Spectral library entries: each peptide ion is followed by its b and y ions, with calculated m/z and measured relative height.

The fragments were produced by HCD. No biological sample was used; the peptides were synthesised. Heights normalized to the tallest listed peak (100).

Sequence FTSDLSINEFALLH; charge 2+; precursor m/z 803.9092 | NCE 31
BEGIN PEAKS
• 156.077 71 (y1)
• 249.123 71 (b2)
• 269.161 46 (y2)
• 336.155 6 (b3)
• 382.245 37 (y3)
• 451.182 51 (b4)
• 453.282 29 (y4)
• 564.266 11 (b5)
• 600.350 25 (y5)
• 651.298 13 (b6)
• 729.393 23 (y6)
• 730.375 9 (y13(2+))
• 843.436 72 (y7)
• 956.520 38 (y8)
• 1043.552 100 (y9)
• 1156.636 22 (y10)
• 1271.663 17 (y11)
• 1358.695 43 (y12)
END PEAKS

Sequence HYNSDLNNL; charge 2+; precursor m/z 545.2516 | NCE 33
BEGIN PEAKS
• 132.102 12 (y1)
• 246.145 8 (y2)
• 301.130 29 (b2)
• 309.119 4 (b5(2+))
• 415.172 9 (b3)
• 479.704 1 (b8(2+))
• 502.204 13 (b4)
• 617.231 100 (b5)
• 730.315 43 (b6)
• 844.358 33 (b7)
• 958.401 9 (b8)
END PEAKS

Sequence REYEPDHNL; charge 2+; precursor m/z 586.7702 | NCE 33
BEGIN PEAKS
• 246.145 9 (y2)
• 286.151 3 (b2)
• 383.204 9 (y3)
• 449.214 4 (b3)
• 464.201 64 (b7(2+))
• 498.231 2 (y4)
• 521.223 51 (b8(2+))
• 578.257 60 (b4)
• 595.283 7 (y5)
• 675.310 4 (b5)
• 790.337 100 (b6)
• 927.396 14 (b7)
END PEAKS

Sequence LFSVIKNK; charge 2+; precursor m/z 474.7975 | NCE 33
BEGIN PEAKS
• 147.113 19 (y1)
• 261.160 52 (b2)
• 301.205 3 (y5(2+))
• 344.721 9 (y6(2+))
• 348.192 9 (b3)
• 389.251 33 (y3)
• 418.255 16 (y7(2+))
• 447.260 7 (b4)
• 502.335 33 (y4)
• 560.344 3 (b5)
• 601.403 16 (y5)
• 688.439 100 (b6)
• 835.504 27 (y7)
END PEAKS

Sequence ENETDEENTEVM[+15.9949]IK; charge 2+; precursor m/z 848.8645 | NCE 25
BEGIN PEAKS
• 147.113 29 (y1)
• 244.093 36 (b2)
• 260.197 31 (y2)
• 373.135 38 (b3)
• 407.232 89 (y3)
• 474.183 16 (b4)
• 506.301 60 (y4)
• 589.210 20 (b5)
• 635.343 38 (y5)
• 662.800 16 (y11(2+))
• 718.253 18 (b6)
• 727.322 16 (y12(2+))
• 736.391 45 (y6)
• 784.343 7 (y13(2+))
• 847.295 15 (b7)
• 850.434 100 (y7)
• 979.477 87 (y8)
• 1062.386 7 (b9)
• 1108.519 62 (y9)
• 1191.428 7 (b10)
• 1223.546 87 (y10)
• 1290.497 9 (b11)
• 1324.594 67 (y11)
• 1437.532 5 (b12)
• 1453.636 16 (y12)
• 1550.616 2 (b13)
END PEAKS

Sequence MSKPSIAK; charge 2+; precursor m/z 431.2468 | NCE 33
BEGIN PEAKS
• 147.113 33 (y1)
• 218.150 17 (y2)
• 219.080 6 (b2)
• 322.211 5 (y6(2+))
• 331.234 7 (y3)
• 365.727 5 (y7(2+))
• 418.266 6 (y4)
• 515.319 100 (y5)
• 643.414 19 (y6)
• 730.446 43 (y7)
END PEAKS

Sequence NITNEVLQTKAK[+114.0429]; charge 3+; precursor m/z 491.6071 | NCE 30
BEGIN PEAKS
• 228.134 39 (b2)
• 261.156 27 (y1)
• 329.182 12 (b3)
• 332.193 21 (y2)
• 401.743 5 (y6(2+))
• 460.288 31 (y3)
• 515.798 5 (y8(2+))
• 561.336 73 (y4)
• 571.314 5 (b10(2+))
• 572.267 48 (b5)
• 623.344 6 (y10(2+))
• 679.886 7 (y11(2+))
• 689.394 66 (y5)
• 802.478 100 (y6)
• 901.547 27 (y7)
• 1030.589 15 (y8)
END PEAKS

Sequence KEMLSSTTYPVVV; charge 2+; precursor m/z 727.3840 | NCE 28
BEGIN PEAKS
• 118.086 28 (y1)
• 217.155 82 (y2)
• 413.276 54 (y4)
• 502.269 14 (b4)
• 521.250 14 (b9(2+))
• 569.776 77 (b10(2+))
• 589.301 6 (b5)
• 619.310 24 (b11(2+))
• 668.844 27 (b12(2+))
• 777.381 7 (b7)
• 878.429 22 (b8)
• 952.499 6 (y9)
• 1041.492 100 (b9)
• 1237.613 67 (b11)
• 1336.682 6 (b12)
END PEAKS

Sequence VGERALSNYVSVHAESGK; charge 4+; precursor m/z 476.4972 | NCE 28
BEGIN PEAKS
• 147.113 5 (y1)
• 157.097 5 (b2)
• 204.134 2 (y2)
• 291.166 8 (y3)
• 313.685 1 (b6(2+))
• 314.656 17 (y6(2+))
• 357.201 2 (b7(2+))
• 359.517 2 (y10(3+))
• 364.190 7 (y7(2+))
• 407.706 34 (y8(2+))
• 414.222 3 (b8(2+))
• 420.209 5 (y4)
• 457.241 38 (y9(2+))
• 464.237 3 (y13(3+))
• 491.246 20 (y5)
• 495.754 3 (b9(2+))
• 513.278 4 (b5)
• 538.772 17 (y10(2+))
• 539.950 3 (y15(3+))
• 582.964 13 (y16(3+))
• 595.794 8 (y11(2+))
• 601.971 100 (y17(3+))
• 626.362 11 (b6)
• 628.305 26 (y6)
• 639.310 10 (y12(2+))
• 713.394 7 (b7)
• 727.373 8 (y7)
• 809.421 2 (y15(2+))
• 814.405 50 (y8)
• 827.437 16 (b8)
• 913.474 10 (y9)
• 990.500 6 (b9)
• 1076.537 2 (y10)
• 1176.601 3 (b11)
END PEAKS

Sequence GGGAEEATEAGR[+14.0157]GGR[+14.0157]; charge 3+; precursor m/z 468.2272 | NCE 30
BEGIN PEAKS
• 115.050 5 (b2)
• 172.072 20 (b3)
• 189.135 2 (y1)
• 243.109 8 (b4)
• 265.662 1 (y5(2+))
• 301.180 12 (y6(2+))
• 303.178 2 (y3)
• 365.701 8 (y7(2+))
• 372.151 2 (b5)
• 416.225 27 (y8(2+))
• 451.744 69 (y9(2+))
• 516.265 94 (y10(2+))
• 580.786 100 (y11(2+))
• 616.305 15 (y12(2+))
• 644.816 17 (y13(2+))
END PEAKS

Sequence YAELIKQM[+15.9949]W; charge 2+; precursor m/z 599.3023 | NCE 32
BEGIN PEAKS
• 205.097 26 (y1)
• 235.108 100 (b2)
• 352.133 18 (y2)
• 364.150 69 (b3)
• 477.234 19 (b4)
• 480.191 16 (y3)
• 590.318 5 (b5)
• 608.286 68 (y4)
• 721.370 54 (y5)
• 834.454 28 (y6)
• 846.472 7 (b7)
• 963.497 26 (y7)
• 1034.534 14 (y8)
END PEAKS

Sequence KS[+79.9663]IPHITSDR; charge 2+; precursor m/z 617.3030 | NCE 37
BEGIN PEAKS
• 175.119 37 (y1)
• 364.688 27 (y6(2+))
• 377.178 4 (y3)
• 413.214 47 (y7(2+))
• 469.756 2 (y8(2+))
• 478.226 30 (y4)
• 591.310 44 (y5)
• 728.369 28 (y6)
• 825.421 100 (y7)
• 938.505 42 (y8)
END PEAKS